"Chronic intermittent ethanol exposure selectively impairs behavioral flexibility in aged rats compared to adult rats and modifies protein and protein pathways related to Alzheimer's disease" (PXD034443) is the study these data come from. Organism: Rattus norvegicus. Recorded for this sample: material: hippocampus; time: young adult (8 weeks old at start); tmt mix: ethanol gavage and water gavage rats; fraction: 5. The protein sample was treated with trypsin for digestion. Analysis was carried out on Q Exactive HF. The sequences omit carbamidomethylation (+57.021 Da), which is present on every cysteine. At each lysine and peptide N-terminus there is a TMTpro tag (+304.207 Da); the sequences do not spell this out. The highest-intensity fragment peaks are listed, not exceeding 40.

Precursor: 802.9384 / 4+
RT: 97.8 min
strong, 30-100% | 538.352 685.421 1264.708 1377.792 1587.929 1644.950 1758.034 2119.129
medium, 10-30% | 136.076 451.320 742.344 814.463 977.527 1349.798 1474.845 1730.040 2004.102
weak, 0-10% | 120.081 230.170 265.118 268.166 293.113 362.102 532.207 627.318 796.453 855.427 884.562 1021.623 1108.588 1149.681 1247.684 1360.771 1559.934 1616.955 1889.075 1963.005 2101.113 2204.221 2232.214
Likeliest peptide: IRPGGVHQDLPLGLMDDIYEFSK
Est. probability: 0.99
Mods: only the fixed ones
Molecular formula: C133[13C]14H232N32[15N]4O41S
Calculated monoisotopic mass: 3207.7248 Da
Error: -0.1 ppm
Intensity explained: 96%
Bonds covered: 17 of 22
Measured neutral mass: 3207.724 Da
Order taken from the database: I1-V6
Peak annotations:
m/z 1377.792: b10
m/z 2119.129: b17
m/z 1644.950: b13
m/z 1264.708: b9
m/z 1758.034: b14
m/z 685.421: y3
m/z 538.352: y2
m/z 1587.929: b12
m/z 1474.845: b11
m/z 814.463: y4
m/z 977.527: y5
m/z 451.320: y1
m/z 136.076: imm Y
m/z 2004.102: b16
m/z 1730.040: a14
m/z 1349.798: a10
m/z 1559.934: a12
m/z 2101.113: b17-H2O
m/z 1021.623: b7
m/z 362.102: int MDD
m/z 2232.214: b18
m/z 1149.681: b8
m/z 1889.075: b15
m/z 293.113: int YE
m/z 120.081: imm F
m/z 268.166: int PLG
m/z 796.453: y4-H2O
m/z 265.118: int YE-CO
m/z 2204.221: a18
m/z 1360.771: b10-NH3
m/z 1616.955: a13
m/z 627.318: int PLGLMD
m/z 1247.684: b9-NH3
m/z 884.562: b6